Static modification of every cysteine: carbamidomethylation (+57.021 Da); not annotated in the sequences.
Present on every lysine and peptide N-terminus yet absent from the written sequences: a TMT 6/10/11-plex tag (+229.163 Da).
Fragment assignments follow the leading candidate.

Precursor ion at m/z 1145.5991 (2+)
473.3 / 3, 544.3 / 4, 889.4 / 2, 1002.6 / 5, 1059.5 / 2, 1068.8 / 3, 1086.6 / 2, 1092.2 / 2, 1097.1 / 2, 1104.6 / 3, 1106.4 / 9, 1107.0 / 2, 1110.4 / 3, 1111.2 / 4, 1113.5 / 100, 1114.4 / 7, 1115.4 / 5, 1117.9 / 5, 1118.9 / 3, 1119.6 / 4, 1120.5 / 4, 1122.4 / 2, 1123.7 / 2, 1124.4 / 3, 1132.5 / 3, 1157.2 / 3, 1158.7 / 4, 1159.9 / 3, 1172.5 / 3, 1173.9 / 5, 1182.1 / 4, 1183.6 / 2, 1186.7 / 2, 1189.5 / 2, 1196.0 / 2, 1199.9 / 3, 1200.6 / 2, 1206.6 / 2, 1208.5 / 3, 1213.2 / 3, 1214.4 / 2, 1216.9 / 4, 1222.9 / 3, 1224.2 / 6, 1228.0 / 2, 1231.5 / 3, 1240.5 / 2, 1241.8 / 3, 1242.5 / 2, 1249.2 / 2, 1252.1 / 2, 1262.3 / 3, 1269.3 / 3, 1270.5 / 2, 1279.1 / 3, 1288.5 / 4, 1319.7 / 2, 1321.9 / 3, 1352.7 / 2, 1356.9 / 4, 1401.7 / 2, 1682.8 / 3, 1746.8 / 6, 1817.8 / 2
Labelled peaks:
b2 473.3
b3 544.3
b6 889.4
b8 1059.5
y8 1231.5
y9 1288.5
y10 1401.7
y13 1746.8
y14 1817.8
Suggested sequence: GWAPTFLGYSM(ox)QGLCK (strong)
Monoisotopic mass: 2289.1692 Da
Error: +6.3 ppm
Bonds covered: 5 of 15
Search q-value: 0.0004
Protein match: Solute carrier family 25 member 3 (SLC25A3, Q00325)
Position in protein: 122-137
Species: Homo sapiens
Neutral mass: 2289.184 Da
Stretches of unproven order: G1-W2, P4-F6, Y9-K16

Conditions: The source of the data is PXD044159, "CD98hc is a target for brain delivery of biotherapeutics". The sample analysed here came from Homo sapiens. The sample was digested using trypsin. Acquisition details: instrument Orbitrap Fusion, fragmentation CID. Low-resolution MS/MS; allow 0.5 m/z on fragment masses.